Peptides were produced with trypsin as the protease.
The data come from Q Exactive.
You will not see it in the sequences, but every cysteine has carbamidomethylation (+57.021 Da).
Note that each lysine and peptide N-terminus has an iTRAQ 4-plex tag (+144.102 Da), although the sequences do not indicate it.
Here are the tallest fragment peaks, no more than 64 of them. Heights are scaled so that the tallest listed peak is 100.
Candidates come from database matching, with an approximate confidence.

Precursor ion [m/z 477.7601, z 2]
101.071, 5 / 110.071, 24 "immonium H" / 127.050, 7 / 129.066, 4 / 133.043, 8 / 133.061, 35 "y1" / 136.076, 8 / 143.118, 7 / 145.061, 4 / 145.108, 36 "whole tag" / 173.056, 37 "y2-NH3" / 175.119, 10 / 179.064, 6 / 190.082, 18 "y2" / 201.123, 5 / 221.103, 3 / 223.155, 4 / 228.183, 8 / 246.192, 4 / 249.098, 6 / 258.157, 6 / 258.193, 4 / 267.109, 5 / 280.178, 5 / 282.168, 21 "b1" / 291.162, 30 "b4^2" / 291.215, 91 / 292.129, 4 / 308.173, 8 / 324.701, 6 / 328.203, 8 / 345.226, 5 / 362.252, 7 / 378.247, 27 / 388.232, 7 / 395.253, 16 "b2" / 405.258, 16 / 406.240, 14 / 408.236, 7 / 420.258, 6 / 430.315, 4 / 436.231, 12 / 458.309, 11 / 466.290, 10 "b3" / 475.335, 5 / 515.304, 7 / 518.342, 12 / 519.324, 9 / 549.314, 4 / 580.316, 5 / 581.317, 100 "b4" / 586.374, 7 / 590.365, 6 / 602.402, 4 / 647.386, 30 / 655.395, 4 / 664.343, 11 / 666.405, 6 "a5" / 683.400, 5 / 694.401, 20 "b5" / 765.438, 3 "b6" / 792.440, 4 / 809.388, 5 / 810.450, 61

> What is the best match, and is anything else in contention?
HIADLAGN 0.99

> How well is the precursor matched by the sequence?
From the calculated m/z, 477.7599, an error of +0.4 ppm follows.

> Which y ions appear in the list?
y1 and y2.

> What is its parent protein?
Alpha-enolase (Eno1, P17182), residues 133 to 140; number of other genes with the same peptide: 2.

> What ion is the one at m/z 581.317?
At m/z 581.317 the ion is b4, which denotes the first 4 residues (HIAD), charge 1+.